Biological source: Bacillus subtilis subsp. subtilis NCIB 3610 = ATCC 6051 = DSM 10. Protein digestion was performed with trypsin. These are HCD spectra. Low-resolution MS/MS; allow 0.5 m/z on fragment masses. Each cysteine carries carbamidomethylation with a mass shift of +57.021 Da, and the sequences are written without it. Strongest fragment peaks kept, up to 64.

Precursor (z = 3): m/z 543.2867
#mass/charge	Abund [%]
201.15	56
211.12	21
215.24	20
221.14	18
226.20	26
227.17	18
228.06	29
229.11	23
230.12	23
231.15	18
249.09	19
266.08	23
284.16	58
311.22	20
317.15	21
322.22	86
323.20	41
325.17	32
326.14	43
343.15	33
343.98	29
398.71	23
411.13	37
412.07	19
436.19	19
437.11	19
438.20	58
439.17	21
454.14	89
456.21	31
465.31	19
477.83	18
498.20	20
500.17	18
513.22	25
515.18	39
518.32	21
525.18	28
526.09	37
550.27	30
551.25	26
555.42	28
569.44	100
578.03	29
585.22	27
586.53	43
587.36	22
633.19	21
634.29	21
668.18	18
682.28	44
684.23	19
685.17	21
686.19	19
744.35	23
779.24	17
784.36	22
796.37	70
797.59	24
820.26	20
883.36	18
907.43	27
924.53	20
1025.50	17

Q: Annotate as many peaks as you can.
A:
  228.06 b2
  266.08 y2-18 or y7(3+)
  284.16 y2
  326.14 b3-17
  343.15 b3
  398.71 y7(2+)
  436.19 y4-18
  438.20 b4-18
  454.14 y4
  456.21 b4
  513.22 y9(2+)
  569.44 y5
  585.22 b5-18
  586.53 y10(2+)
  682.28 y6
  796.37 y7
  907.43 y8-17
  924.53 y8
  1025.50 y9

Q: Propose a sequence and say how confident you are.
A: QVDIFTQNIDGLHK
Match confidence: confident, 99%

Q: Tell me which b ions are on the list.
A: b2, b3 and b4.

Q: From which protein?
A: NAD-dependent protein deacetylase (cobB, O07595), residues 94 to 107.

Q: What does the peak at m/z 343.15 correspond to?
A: The peak at m/z 343.15 is the ion b3, which here means the first 3 residues (QVD), charge 1+.